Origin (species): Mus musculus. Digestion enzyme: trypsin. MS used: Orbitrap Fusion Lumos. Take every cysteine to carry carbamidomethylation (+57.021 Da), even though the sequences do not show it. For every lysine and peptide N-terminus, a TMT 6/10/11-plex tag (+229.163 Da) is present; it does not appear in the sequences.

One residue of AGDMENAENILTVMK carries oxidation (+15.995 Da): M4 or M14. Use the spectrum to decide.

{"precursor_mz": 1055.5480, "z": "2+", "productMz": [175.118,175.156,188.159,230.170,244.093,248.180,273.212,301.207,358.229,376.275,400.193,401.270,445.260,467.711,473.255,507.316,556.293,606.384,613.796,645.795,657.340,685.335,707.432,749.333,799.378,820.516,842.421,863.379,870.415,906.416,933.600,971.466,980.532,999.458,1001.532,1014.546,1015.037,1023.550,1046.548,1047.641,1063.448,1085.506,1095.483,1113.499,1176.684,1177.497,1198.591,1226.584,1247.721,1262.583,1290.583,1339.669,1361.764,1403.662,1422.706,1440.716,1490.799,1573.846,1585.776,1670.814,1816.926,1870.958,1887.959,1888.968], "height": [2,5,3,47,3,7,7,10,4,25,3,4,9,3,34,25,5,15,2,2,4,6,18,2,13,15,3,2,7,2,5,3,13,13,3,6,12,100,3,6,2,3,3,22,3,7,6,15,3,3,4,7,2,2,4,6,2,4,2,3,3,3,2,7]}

The position is M4, as in AGDM[Oxidation]ENAENILTVMK. There is a fit between y2 at 507.316, y3 at 606.384 and y4 at 707.432 and M4, and none between y2 at 507.316, y3 at 606.384 and y4 at 707.432 and M14.

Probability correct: 0.99
Marked peaks: 1023.55 precursor-CH4SO++; 230.17 tag ion; 473.26 b3; 376.28 y1; 507.32 y2; 1113.50 b9-CH4SO; 707.43 y4; 606.38 y3; 820.52 y5; 1226.58 b10-CH4SO; 999.46 b8-CH4SO; 799.38 b6-CH4SO; 301.21 b1; 445.26 a3; 1177.50 b9; 870.42 b7-CH4SO; 273.21 a1; 1339.67 b11-CH4SO; 685.34 b5-CH4SO; 1047.64 y7; 1440.72 b12-CH4SO; 933.60 y6; 556.29 b4-CH4SO; 358.23 b2; 1573.85 y12-CH4SO; 1290.58 b10; 1046.55 precursor-H2O++; 1176.68 y8; 1262.58 a10; 1247.72 y9; 1670.81 b14-CH4SO; 749.33 b5; 1490.80 y11; 1403.66 b11; 1063.45 b8; 1361.76 y10; 863.38 b6; 1585.78 b13-H2O